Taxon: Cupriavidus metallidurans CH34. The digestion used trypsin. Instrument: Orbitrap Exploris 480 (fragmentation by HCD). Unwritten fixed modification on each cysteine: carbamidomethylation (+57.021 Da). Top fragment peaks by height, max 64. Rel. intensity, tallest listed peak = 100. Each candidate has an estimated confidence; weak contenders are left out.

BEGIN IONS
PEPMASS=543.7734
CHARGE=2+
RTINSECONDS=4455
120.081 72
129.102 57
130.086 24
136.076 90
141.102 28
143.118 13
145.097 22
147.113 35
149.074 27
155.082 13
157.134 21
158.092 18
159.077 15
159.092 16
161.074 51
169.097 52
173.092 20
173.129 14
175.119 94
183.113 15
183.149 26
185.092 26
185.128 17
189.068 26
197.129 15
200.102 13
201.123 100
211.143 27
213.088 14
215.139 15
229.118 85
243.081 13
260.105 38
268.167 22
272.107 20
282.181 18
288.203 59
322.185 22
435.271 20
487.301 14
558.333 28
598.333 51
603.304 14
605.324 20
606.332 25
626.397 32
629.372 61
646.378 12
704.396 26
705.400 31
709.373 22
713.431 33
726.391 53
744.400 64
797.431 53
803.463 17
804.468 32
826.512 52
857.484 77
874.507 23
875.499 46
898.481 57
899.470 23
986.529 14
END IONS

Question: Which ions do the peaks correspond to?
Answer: 175.119 [y1 +R] | 322.185 [y2 +F] | 435.271 [y3 +L] | 598.333 [y4 +Y] | 726.391 [y5 +Q] | 797.431 [y6 +A] | 898.481 [y7 +T] | 189.068 [b2 +GM] | 158.092 [y1-NH3] | 709.373 [y5-NH3] | 272.107 [b3-H2O] | 161.074 [a2] | 120.081 [imm(F)] | 136.076 [imm(Y)]

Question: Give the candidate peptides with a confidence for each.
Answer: GMTAQYLFR
Posterior probability: 99%
Alternative assignments: -
Probably mixed in: LPAVVTTDLR, 2+, precursor 542.82. Ions: 211.143 [b2] | 282.181 [b3] | 288.203 [y2] | 605.324 [y5] | 704.396 [y6] | 803.463 [y7]